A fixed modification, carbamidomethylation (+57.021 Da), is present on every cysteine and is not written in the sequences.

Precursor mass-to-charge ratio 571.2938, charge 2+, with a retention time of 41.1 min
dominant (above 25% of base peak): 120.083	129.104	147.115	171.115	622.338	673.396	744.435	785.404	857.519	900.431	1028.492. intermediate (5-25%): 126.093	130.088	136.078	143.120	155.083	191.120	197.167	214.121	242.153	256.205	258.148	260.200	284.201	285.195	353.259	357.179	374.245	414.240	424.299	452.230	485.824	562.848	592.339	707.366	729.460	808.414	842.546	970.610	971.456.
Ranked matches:
- LGADYGINYR	99%
Mods: none
Calculated monoisotopic mass: 1140.5564 Da
Matched intensity: 31%
Protein: NAD(P)H-quinone oxidoreductase (RAK27_10865, A0AAW9K3Q0)
Order not fixed by the main ion series: G6-I7, N8-R10
Peak annotations: y3 (452.230); y5 (622.338); y6 (785.404); y7 (900.431); y9 (1028.492); b2 (171.115); b3 (242.153); b4 (357.179); a2 (143.120); imm. Y (136.078)
Apparently also in the isolation window: GDKLELIVQK/2 at m/z 571.85, with y1 (147.115); y3 (374.245); b4 (414.240); y6 (729.460); y7 (842.546)

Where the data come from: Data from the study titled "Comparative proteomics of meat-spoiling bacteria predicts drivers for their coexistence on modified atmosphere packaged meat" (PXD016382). Conditions of this sample: material: bacterial cells; medium: meat simulation medium; time: exponential growth phase. The proteins were cleaved with trypsin. Measured on Q Exactive HF-X (HCD).